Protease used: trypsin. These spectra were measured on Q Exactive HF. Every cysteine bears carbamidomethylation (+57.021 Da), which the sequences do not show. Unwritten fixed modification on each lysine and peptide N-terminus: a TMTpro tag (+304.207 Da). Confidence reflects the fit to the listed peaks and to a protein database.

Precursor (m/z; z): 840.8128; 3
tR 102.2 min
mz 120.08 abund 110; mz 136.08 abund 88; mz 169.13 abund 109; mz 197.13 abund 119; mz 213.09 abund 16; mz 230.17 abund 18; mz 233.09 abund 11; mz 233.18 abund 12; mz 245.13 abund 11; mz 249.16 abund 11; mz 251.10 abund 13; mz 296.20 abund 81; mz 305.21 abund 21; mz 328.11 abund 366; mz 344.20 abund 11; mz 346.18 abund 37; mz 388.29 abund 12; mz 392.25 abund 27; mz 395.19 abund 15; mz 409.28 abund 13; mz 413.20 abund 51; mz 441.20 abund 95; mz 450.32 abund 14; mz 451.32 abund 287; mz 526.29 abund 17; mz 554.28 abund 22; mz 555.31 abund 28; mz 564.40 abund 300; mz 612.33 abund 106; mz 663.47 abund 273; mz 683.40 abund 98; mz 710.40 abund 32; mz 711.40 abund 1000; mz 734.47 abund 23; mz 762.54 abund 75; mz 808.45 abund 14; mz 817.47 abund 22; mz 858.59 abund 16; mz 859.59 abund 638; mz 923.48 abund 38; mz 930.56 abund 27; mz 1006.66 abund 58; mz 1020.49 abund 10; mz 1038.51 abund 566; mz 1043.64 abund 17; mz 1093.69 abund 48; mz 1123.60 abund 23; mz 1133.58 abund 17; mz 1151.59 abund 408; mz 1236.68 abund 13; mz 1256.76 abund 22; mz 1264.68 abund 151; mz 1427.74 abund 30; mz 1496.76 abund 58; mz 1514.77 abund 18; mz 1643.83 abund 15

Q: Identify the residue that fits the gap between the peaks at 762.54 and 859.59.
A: Observed 97.05, residue mass 97.05, matched to proline (P).

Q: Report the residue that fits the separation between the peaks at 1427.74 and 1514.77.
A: The difference is 87.03, which corresponds to serine (S), residue mass 87.03.

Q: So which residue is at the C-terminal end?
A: The residue is lysine (K).

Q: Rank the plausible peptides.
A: SYGVPDDLLYSFPVVIK
Estimated confidence: very strong

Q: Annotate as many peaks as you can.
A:
mz,ion
120.08,F immonium
136.08,Y immonium
169.13,internal VP-CO
197.13,internal VP
213.09,internal PD
233.09,internal YS-H2O
245.13,internal FP
251.10,internal YS
296.20,internal PVV
305.21,intact tag
328.11,internal PDD
344.20,internal FPV
392.25,b1
409.28,internal PVVI
441.20,internal PDDL
451.32,y1
554.28,internal PDDLL
555.31,b2
564.40,y2
612.33,b3
663.47,y3
683.40,a4
710.40,y16^3
711.40,b4
762.54,y4
808.45,b5
859.59,y5
923.48,b6
1006.66,y6
1020.49,b7-H2O
1038.51,b7
1093.69,y7
1123.60,a8
1133.58,b8-H2O
1151.59,b8
1236.68,a9
1256.76,y8
1264.68,b9
1427.74,b10
1496.76,b11-H2O
1514.77,b11
1643.83,b12-H2O